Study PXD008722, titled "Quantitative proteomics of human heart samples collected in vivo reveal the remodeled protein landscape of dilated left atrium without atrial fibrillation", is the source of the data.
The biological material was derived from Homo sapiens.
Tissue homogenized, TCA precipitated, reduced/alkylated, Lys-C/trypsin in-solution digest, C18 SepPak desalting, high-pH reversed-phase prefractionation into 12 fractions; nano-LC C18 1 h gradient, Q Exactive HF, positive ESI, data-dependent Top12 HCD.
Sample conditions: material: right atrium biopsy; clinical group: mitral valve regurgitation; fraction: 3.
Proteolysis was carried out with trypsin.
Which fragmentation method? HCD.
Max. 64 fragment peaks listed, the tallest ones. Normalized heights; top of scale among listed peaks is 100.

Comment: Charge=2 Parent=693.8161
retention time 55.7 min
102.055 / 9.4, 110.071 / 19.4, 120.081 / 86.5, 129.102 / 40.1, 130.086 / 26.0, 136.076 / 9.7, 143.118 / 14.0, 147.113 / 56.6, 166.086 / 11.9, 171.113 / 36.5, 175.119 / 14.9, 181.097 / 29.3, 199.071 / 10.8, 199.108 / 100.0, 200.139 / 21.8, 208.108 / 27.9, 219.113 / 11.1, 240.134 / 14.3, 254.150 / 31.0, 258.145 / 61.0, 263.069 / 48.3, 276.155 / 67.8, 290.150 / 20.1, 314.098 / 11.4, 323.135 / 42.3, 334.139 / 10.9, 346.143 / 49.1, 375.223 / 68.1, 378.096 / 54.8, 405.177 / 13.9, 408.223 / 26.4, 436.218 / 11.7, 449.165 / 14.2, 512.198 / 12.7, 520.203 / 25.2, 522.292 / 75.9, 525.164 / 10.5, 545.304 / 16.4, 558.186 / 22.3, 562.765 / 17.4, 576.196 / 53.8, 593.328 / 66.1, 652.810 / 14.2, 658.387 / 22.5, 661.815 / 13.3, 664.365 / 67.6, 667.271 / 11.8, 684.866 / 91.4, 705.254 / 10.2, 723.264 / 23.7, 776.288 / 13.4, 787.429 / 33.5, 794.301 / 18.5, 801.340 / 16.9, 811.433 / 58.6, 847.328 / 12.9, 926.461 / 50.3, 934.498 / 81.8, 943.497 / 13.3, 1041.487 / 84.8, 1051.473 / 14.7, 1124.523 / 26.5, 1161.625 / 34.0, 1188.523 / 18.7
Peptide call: (fo)-AVM(ox)DDFAAFVEK, 90%
PTMs: formylation on the N-terminus and oxidation on M3
Molecular formula: C62H91N13O21S
Monoisotopic mass: 1385.6173 Da
Error: +0.2 ppm
Backbone bonds with an ion: 10 of 11
Protein's organism: Homo sapiens
Observed mass: 1385.618 Da
Residues whose order the peaks leave open: A1-V2
Peak identities: immonium E at 102.055, immonium F at 120.081, y1-H2O at 129.102, y1-NH3 at 130.086, y1 at 147.113, a2 at 171.113, b2-H2O at 181.097, b2 at 199.108, internal FA at 219.113, y2-H2O at 258.145, internal M(ox)D at 263.069, y2 at 276.155, internal FAA at 290.150, internal DFA at 334.139, b3 at 346.143, y3 at 375.223, internal M(ox)DD at 378.096, internal DFAA at 405.177, internal DDFA at 449.165, b5-CH4SO at 512.198, y4 at 522.292, internal M(ox)DDF at 525.164, b5-H2O at 558.186, b5 at 576.196, y5 at 593.328, prec-CH4SO(2+) at 661.815, y6 at 664.365, b6-H2O at 705.254, b6 at 723.264, b7-H2O at 776.288, b7 at 794.301, b8-CH4SO at 801.340, y7 at 811.433, b8-H2O at 847.328, y8 at 926.461, y9 at 1041.487, y10-CH4SO at 1124.523, y10 at 1188.523